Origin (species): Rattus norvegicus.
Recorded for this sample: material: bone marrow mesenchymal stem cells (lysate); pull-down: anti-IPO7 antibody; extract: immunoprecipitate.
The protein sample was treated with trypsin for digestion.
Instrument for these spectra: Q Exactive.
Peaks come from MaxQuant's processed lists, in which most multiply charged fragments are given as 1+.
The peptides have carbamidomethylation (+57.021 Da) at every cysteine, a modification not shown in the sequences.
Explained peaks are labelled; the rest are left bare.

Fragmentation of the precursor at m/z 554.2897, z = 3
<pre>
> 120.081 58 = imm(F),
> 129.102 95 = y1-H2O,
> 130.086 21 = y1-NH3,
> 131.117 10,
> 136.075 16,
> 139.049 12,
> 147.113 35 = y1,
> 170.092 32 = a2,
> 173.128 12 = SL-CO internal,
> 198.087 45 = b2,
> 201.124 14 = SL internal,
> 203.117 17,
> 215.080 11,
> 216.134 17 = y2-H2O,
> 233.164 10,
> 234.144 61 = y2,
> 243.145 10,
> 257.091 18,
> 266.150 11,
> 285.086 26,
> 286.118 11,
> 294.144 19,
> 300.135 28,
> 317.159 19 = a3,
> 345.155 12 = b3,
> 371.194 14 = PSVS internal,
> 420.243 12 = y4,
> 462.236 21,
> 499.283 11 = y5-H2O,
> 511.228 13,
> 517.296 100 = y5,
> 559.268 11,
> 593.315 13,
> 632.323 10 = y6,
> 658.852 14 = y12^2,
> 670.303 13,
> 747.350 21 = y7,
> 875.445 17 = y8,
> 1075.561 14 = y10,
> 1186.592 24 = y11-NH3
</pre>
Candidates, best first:
1) [Delta:H(2)C(2)]-NGFIQSLKDDPSVSK (strong)
Matched intensity: 71% | Bond coverage: 10 of 14 | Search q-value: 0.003 | From protein: Immunoglobulin G-binding protein A (spa, P38507) | Protein's organism: Staphylococcus aureus | Observed mass: 1659.847 Da | Order not fixed by the main ion series: N1-G2, I4-Q5, S6-L7, S12-V13